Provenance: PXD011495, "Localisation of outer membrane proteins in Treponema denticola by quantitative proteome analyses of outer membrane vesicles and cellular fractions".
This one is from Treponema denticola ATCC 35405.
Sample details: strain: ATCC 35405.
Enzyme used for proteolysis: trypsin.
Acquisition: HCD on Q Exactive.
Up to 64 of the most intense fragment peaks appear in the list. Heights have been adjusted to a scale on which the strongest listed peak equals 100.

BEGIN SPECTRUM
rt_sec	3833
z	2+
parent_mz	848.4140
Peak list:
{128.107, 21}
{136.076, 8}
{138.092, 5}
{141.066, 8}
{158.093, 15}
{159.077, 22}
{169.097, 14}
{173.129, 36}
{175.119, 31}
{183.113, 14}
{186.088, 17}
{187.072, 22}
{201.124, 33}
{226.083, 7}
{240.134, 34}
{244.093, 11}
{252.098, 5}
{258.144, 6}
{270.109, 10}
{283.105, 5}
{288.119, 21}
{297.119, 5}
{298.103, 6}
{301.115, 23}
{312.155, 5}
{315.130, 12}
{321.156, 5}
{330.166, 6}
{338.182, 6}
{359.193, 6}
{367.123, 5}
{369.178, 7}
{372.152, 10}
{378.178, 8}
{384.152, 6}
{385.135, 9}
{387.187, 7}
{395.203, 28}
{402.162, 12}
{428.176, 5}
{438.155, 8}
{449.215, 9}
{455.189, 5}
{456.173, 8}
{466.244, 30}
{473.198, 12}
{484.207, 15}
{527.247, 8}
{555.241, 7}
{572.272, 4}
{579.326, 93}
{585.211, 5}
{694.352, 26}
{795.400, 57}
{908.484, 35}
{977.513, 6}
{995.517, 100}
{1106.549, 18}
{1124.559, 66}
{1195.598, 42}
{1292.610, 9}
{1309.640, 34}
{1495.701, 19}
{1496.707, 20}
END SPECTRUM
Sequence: VTGENAESLTDLAGYR
How sure: 99%
PTMs: none; Molecular formula: C71H114N20O28; Share of listed intensity explained: 89%; Bond coverage: 14 of 15; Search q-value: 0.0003; Species: Treponema denticola; Observed mass: 1694.813 Da; Residues the ladder does not order: V1-T2
Assignments: y9 at 995.517; y5 at 579.326; y10 at 1124.559; y7 at 795.400; y11 at 1195.598; a2 at 173.129; y8 at 908.484; y12 at 1309.640; b3-H2O at 240.134; b2 at 201.124; y1 at 175.119; y4 at 466.244; y3 at 395.203; y6 at 694.352; int(GEN) at 301.115; int(GE) at 187.072; int(TG) at 159.077; int(TGE) at 288.119; y14 iso1 at 1496.707; y14 at 1495.701; y10-H2O at 1106.549; int(NA) at 186.088; y1-NH3 at 158.093; b5-NH3 at 484.207; b2-H2O at 183.113; int(TGEN) at 402.162; int(ENA) at 315.130; int(EN) at 244.093; int(GENA) at 372.152; int(TGE-H2O) at 270.109; y12-NH3 at 1292.610; y4-NH3 at 449.215; y3-NH3 at 378.178; int(TG-H2O) at 141.066; imm. Y at 136.076; int(EN-H2O) at 226.083; b6-NH3 at 555.241; b4-H2O at 369.178; b4 at 387.187; b3 at 258.144; a4 at 359.193; y2 at 338.182; int(ESL) at 330.166; y9-H2O at 977.513; int(GEN-H2O) at 283.105; y2-NH3 at 321.156; int(ENA-H2O) at 297.119; int(ESL-H2O) at 312.155; b6 at 572.272